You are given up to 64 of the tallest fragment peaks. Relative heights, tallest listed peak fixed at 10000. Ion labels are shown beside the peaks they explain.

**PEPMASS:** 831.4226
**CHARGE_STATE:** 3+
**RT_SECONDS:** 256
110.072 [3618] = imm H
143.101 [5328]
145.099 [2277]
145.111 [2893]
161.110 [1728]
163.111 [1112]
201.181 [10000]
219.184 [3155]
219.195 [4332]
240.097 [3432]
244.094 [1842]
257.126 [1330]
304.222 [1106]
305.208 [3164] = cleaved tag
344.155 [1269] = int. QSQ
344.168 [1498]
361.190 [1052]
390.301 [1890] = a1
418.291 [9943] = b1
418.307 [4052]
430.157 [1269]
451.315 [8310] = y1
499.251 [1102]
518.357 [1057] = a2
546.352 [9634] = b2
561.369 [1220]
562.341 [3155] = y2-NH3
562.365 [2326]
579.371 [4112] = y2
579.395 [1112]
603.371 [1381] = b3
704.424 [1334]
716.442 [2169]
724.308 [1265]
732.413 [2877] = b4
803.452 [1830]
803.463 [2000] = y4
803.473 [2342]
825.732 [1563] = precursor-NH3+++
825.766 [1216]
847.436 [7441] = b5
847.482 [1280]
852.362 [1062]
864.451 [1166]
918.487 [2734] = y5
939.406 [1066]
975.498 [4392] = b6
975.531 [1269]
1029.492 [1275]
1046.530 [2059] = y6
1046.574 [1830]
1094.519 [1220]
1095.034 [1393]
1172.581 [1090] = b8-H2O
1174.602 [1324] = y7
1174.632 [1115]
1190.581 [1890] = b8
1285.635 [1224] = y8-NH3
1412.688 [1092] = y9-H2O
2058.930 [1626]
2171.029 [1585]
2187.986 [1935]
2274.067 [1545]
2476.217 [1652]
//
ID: (+304.21)-LQGEDQSQQQQDSHQK(+304.21)
Confidence: 0.99
Mass error: -2.1 ppm | Observed mass: 2491.246 Da | Order taken from the database: S7-Q8, S13-H14

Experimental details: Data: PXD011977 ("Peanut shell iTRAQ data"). Sample from Arachis hypogaea. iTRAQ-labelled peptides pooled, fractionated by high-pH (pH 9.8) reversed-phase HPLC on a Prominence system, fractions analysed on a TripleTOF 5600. Sample conditions: run type: fraction series; material: shell; extract: high-pH reversed-phase peptide fraction; itraq channels: mixed treatment conditions. The digesting enzyme was trypsin. Data acquired on TripleTOF 5600.